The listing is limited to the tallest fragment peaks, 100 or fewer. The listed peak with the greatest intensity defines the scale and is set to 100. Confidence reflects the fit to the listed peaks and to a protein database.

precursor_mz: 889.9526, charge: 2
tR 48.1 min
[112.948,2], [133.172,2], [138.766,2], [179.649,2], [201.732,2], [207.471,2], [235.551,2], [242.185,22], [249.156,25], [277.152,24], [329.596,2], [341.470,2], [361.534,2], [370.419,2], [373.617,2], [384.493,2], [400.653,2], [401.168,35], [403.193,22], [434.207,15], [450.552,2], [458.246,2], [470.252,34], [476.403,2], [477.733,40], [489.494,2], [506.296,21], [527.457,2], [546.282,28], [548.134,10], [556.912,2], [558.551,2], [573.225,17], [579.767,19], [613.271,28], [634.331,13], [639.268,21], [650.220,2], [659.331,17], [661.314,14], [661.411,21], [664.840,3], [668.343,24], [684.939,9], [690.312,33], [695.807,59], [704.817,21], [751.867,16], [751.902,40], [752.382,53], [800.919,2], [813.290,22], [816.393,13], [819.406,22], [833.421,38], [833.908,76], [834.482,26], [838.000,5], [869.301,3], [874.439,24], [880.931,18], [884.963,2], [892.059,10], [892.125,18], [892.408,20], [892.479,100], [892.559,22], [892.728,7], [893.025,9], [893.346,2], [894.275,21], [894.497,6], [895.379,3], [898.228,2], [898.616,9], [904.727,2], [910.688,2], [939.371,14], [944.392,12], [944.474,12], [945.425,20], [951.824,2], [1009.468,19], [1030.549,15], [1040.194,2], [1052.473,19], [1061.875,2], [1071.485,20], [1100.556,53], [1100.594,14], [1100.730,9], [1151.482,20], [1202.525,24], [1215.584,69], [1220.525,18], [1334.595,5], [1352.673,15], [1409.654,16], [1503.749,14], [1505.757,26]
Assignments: y7 = 834.482; y9 +HE = 1100.556; y10 +D = 1215.584; y11(2+) +I = 664.840; y13(2+) +SS = 751.867; y14(2+) +Y = 833.421; b2 +LY = 277.152; b7 = 816.393; b8 +E = 945.425; b11 +SST = 1220.525; y2-H2O = 242.185; b5-H2O = 546.282; b6-H2O = 661.314; b11-H2O = 1202.525; a2 = 249.156; precursor-H2O(2+) = 880.931
Ranking:
- LYSSIDHESSTWIIK (0.95)
PTMs: none
Error: +1.1 ppm
Intensity explained: 25%
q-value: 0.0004
Protein match: NudC domain-containing protein 1 (NUDCD1, Q96RS6)
Location: 325-339

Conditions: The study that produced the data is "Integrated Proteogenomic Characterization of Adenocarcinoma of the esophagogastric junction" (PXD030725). The sample material stems from Homo sapiens. The sample: material: esophagogastric junction tissue. Digestion protease: trypsin. Instrument for these spectra: autoflex.